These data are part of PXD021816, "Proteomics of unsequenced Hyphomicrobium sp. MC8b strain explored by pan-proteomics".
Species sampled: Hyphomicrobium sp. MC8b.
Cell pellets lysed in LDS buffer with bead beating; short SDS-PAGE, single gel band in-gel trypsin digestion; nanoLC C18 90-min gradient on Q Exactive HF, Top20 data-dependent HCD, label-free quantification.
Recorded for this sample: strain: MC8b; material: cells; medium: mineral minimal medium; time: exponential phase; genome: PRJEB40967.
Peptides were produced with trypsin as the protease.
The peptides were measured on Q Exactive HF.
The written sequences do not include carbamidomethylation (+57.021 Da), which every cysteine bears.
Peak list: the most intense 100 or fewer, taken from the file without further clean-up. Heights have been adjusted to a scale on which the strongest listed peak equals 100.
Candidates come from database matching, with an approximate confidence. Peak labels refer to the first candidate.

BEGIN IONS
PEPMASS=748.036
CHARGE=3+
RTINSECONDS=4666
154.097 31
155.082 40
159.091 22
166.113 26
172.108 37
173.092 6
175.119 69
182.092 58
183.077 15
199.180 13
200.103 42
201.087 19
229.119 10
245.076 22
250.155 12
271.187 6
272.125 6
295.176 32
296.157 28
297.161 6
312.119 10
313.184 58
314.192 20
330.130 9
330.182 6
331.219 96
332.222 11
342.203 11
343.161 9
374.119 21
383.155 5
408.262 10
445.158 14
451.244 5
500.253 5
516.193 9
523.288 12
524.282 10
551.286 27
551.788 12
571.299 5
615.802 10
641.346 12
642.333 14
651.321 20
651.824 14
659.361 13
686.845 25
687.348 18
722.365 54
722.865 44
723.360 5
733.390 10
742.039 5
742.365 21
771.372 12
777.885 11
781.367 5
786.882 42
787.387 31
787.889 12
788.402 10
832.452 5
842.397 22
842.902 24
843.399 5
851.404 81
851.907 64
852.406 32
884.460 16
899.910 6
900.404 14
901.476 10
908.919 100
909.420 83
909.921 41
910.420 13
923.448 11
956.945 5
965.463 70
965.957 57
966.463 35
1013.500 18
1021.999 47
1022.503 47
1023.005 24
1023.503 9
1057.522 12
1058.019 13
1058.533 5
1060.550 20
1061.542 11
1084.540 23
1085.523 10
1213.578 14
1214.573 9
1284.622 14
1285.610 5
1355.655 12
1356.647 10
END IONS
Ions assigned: 166.113 [y_2++], 172.108 [a_2+], 173.092 [internal EA-CO], 175.119 [y_1+], 182.092 [b_2-H2O+], 183.077 [b_2-NH3+], 200.103 [b_2+], 201.087 [internal EA], 229.119 [internal LD], 245.076 [internal DE], 272.125 [internal EAA], 295.176 [b_3-H2O+], 296.157 [b_3-NH3+], 297.161 [b_3-NH3+ 13C], 312.119 [internal EEA-H2O], 313.184 [b_3+], 314.192 [y_2-NH3+], 330.130 [internal EEA], 330.182 [y_6++], 331.219 [y_2+], 332.222 [y_2+ 13C], 342.203 [internal LLD], 343.161 [internal EAAA], 374.119 [internal DEE], 408.262 [b_4-H2O+], 445.158 [internal DEEA], 451.244 [y_8++], 500.253 [y_4-NH3+], 523.288 [b_5-H2O+], 551.286 [y_10++], 551.788 [y_10++ 13C], 571.299 [y_5-NH3+], 615.802 [y_11++], 641.346 [y_6-H2O+], 642.333 [y_6-NH3+], 651.321 [y_12++], 651.824 [y_12++ 13C], 659.361 [y_6+], 686.845 [y_13++], 687.348 [y_13++ 13C], 722.365 [y_14++], 722.865 [y_14++ 13C], 742.039 [precursor-H2O+++], 742.365 [precursor-NH3+++], 771.372 [y_7-NH3+], 777.885 [y_15-H2O++], 781.367 [b_7-H2O+], 786.882 [y_15++], 787.387 [y_15++ 13C], 787.889 [y_15++ 13C2], 788.402 [y_7+], 842.397 [y_16-H2O++], 842.902 [y_16-H2O++ 13C], 843.399 [y_16-H2O++ 13C2], 851.404 [y_16++], 851.907 [y_16++ 13C], 852.406 [y_16++ 13C2], 884.460 [y_8-NH3+], 899.910 [y_17-H2O++], 900.404 [y_17-NH3++], 901.476 [y_8+], 908.919 [y_17++], 909.420 [y_17++ 13C], 909.921 [y_17++ 13C2], 910.420 [y_17++ 13C3], 923.448 [b_9-H2O+], 956.945 [y_18-NH3++], 965.463 [y_18++], 965.957 [y_18++ 13C], 966.463 [y_18++ 13C2], 1013.500 [y_9-NH3+], 1021.999 [y_19++], 1022.503 [y_19++ 13C], 1023.005 [y_19++ 13C2], 1023.503 [y_19++ 13C3], 1057.522 [y_20++], 1058.019 [y_20++ 13C], 1084.540 [y_10-NH3+], 1213.578 [y_11-NH3+], 1214.573 [y_11-NH3+ 13C], 1284.622 [y_12-NH3+], 1355.655 [y_13-NH3+], 1356.647 [y_13-NH3+ 13C]
Candidates, best first:
#1 QALLDEEAAAEAELEAAADRR 99%
Molecular formula: C92H152N28O37
Intensity explained: 90%